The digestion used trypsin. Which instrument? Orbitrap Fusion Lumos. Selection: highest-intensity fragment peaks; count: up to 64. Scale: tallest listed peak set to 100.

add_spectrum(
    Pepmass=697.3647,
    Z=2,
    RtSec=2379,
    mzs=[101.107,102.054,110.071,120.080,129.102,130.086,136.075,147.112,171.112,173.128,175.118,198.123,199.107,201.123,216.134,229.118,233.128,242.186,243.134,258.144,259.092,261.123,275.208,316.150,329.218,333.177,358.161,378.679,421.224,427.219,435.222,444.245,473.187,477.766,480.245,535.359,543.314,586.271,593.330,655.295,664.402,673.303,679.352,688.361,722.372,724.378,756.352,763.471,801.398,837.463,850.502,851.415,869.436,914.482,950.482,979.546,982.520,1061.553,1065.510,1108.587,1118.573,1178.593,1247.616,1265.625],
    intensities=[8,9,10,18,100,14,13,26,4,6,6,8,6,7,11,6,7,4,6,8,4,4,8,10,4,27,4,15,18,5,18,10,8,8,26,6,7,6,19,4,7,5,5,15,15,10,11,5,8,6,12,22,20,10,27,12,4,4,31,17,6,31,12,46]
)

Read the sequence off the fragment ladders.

The precursor at m/z 697.3647 with charge 2+ has a neutral mass of 1392.715 Da.

y series (read from the C-terminus; start 19.018, water plus a proton):
y1 147.112: +128.094 = K
y ion 333.177: +186.065 = a gap, perhaps W, or A + D, or E + G
y ion 480.245: +147.068 = F
y ion 593.330: +113.085 = L/I
y ion 722.372: +129.042 = E
y ion 851.415: +129.043 = E
y ion 950.482: +99.067 = V
y ion 1065.510: +115.028 = D
y ion 1178.593: +113.083 = L/I
y ion 1265.625: +87.032 = S
Step from the last y ion to MH+: 128.10 = K

b series from the N-terminal end, starting value H+ (1.007):
b2 216.134: +215.127 = a gap, perhaps K + S
b3 329.218: +113.084 = L/I
b4 444.245: +115.027 = D
b5 543.314: +99.069 = V
b7 801.398: +258.084 = a gap consistent with E + E
b8 914.482: +113.084 = L/I
b9 1061.553: +147.071 = F
b10 1118.573: +57.020 = G
b11 1247.616: +129.043 = E
MH+ less water exceeds the last b ion by 128.10, corresponding to K

The matched peptide reads KSLDVEELFGEK and has a calculated mass of 1392.714 Da. The masses do not tell L from I, so that choice is not read from the ladders.

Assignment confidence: 99%
Fragment matches: 101.107 = a1 | 102.054 = immonium E | 120.080 = immonium F | 129.102 = y1-H2O | 130.086 = y1-NH3 | 147.112 = y1 | 173.128 = internal-SL-CO | 198.123 = b2-H2O | 199.107 = b2-NH3 | 201.123 = internal-SL | 216.134 = b2 | 229.118 = internal-LD | 243.134 = internal-EL | 258.144 = y2-H2O | 259.092 = internal-EE | 316.150 = y3-NH3 | 329.218 = b3 | 333.177 = y3 | 358.161 = internal-VEE | 427.219 = b4-NH3 | 444.245 = b4 | 473.187 = internal-DVEE | 480.245 = y4 | 543.314 = b5 | 593.330 = y5 | 688.361 = parent-H2O^2 | 722.372 = y6 | 801.398 = b7 | 851.415 = y7 | 914.482 = b8 | 950.482 = y8 | 1061.553 = b9 | 1065.510 = y9 | 1118.573 = b10 | 1178.593 = y10 | 1247.616 = b11 | 1265.625 = y11